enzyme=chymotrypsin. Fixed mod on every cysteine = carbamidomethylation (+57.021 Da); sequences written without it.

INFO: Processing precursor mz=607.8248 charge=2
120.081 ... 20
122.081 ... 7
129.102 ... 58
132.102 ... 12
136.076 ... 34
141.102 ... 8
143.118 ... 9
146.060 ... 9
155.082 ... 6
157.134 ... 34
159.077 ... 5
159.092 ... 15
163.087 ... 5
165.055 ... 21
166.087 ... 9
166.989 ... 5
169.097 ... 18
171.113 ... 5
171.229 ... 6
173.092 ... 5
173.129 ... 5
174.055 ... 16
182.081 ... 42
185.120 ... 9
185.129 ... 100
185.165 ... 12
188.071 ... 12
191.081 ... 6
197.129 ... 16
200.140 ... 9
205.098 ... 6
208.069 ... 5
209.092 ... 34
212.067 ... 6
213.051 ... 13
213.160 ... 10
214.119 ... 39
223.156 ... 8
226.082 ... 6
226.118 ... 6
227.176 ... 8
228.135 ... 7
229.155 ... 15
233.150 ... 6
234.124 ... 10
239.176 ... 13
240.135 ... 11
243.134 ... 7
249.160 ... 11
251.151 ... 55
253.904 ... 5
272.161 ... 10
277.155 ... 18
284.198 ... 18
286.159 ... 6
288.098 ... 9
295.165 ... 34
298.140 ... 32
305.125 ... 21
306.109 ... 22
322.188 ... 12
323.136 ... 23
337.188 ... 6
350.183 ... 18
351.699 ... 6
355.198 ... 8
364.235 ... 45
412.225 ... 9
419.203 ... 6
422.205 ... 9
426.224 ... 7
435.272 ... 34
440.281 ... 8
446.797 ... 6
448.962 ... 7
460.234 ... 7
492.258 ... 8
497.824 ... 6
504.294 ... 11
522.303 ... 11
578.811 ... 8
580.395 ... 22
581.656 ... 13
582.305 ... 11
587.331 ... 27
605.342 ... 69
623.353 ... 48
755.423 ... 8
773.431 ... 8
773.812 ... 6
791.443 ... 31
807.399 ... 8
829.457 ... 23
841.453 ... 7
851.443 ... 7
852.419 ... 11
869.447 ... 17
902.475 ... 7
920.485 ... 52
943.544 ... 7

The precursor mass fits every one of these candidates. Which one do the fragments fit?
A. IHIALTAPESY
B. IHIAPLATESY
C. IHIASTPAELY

IHIASTPAELY, listed as C. b and y ions matched in the spectrum: 4 for A, 4 for B and 9 for C.

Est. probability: 0.99
Matched peaks: 182.081 (y1), 295.165 (y2), 251.151 (b2), 364.235 (b3), 435.272 (b4), 522.303 (b5), 623.353 (b6), 791.443 (b8), 920.485 (b9), 277.155 (y2-H2O), 504.294 (b5-H2O), 605.342 (b6-H2O), 351.699 (b7-H2O++), 773.431 (b8-H2O), 902.475 (b9-H2O), 223.156 (a2), 272.161 (internal-IAS), 298.140 (internal-PAE), 322.188 (internal-HIA), 136.076 (Y immonium)